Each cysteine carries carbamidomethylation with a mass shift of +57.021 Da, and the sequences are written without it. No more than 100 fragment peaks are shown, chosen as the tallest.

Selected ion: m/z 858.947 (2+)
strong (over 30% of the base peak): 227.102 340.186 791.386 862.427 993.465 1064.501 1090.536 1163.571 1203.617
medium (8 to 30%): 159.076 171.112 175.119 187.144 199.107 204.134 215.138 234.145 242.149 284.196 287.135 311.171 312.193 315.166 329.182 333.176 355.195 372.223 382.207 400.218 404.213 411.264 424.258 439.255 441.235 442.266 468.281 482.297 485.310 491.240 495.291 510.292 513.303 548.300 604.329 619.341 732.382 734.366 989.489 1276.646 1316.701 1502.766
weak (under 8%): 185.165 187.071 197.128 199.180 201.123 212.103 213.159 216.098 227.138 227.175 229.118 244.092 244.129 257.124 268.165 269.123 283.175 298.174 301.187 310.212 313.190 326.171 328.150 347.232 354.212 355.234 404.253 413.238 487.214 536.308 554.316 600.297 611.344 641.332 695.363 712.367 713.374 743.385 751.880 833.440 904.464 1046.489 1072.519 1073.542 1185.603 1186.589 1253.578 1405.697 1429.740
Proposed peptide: ITPEIVAMAGDAGSGLSK
Posterior probability: 0.99
Modified residues: none; Molecular formula: C73H125N19O26S; Calculated monoisotopic mass: 1715.8764 Da; Explained intensity: 43%; Cleavages seen: 14 of 17; Source protein: Glutamate 5-kinase (proB, Q5LRY5); Taxon: Ruegeria pomeroyi
What each peak is: 187.144 a2 | 197.128 b2-H2O | 215.138 b2 | 216.098 internal AGS | 234.145 y2 | 244.092 internal AGD | 284.196 a3 | 312.193 b3 | 315.166 internal GSGL | 328.150 internal TPE | 340.186 internal PEI | 347.232 y3 | 404.253 y4 | 413.238 a4 | 439.255 internal PEIV | 441.235 b4 | 510.292 internal PEIVA | 536.308 b5-H2O | 548.300 y6 | 554.316 b5 | 619.341 y7 | 641.332 internal PEIVAM | 734.366 y8 | 751.880 y16++ | 791.386 y9 | 862.427 y10 | 993.465 y11 | 1046.489 y12-H2O | 1064.501 y12 | 1163.571 y13 | 1276.646 y14 | 1405.697 y15 | 1502.766 y16
Likely also present: ASAGLLITEGAQISAEGK, charge 2, m/z 858.46; its peaks: 159.076 b2 | 204.134 y2 | 287.135 b4 | 333.176 y3 | 400.218 b5 | 404.213 y4 | 513.303 b6 | 604.329 y6 | 989.489 y10 | 1090.536 y11 | 1203.617 y12 | 1316.701 y13

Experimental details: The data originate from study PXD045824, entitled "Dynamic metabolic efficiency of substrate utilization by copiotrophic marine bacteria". Organisms in this study: Alteromonas macleodii and Ruegeria pomeroyi DSS-3. Recorded for this sample: strain: DSS-3; material: cells; medium: acetate. The proteins had been digested by trypsin. Spectrometer: Orbitrap Fusion.